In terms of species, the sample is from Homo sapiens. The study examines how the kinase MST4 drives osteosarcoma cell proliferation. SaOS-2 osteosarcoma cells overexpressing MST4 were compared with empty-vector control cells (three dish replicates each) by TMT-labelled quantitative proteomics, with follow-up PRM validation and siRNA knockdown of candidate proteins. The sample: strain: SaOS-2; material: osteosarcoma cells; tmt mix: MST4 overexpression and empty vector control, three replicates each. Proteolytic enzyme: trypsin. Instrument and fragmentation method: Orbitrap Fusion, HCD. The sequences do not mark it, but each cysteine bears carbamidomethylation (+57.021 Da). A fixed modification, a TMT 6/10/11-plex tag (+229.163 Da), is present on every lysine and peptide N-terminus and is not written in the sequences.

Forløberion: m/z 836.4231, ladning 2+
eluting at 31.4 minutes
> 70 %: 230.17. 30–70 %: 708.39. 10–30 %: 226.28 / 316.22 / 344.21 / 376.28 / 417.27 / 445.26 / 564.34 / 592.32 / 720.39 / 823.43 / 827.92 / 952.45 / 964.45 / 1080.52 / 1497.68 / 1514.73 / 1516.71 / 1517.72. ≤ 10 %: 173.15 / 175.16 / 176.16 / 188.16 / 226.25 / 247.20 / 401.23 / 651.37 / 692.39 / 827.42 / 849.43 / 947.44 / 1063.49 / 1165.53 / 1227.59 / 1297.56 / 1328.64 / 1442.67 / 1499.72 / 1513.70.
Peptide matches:
1) NTFQEDGSGMK (very high)
Calculated monoisotopic mass: 1670.8340 Da
Mass error: -1.4 ppm
Bond coverage: 10 of 10
From protein: Protein Smaug homolog 2 (SAMD4B, Q5PRF9)
Protein's organism: Homo sapiens
Measured neutral mass: 1670.832 Da
Stretches of unproven order: none
Peak labels:
mz,ion
230.17,intact tag
316.22,a1
344.21,b1
376.28,y1
417.27,a2
445.26,b2
564.34,y3
592.32,b3
651.37,y4
692.39,a4
708.39,y5
720.39,b4
823.43,y6
827.42,precursor-H2O^2
827.92,precursor-NH3^2
849.43,b5
947.44,b6-NH3
952.45,y7
964.45,b6
1063.49,y8-NH3
1080.52,y8
1165.53,b9
1227.59,y9
1328.64,y10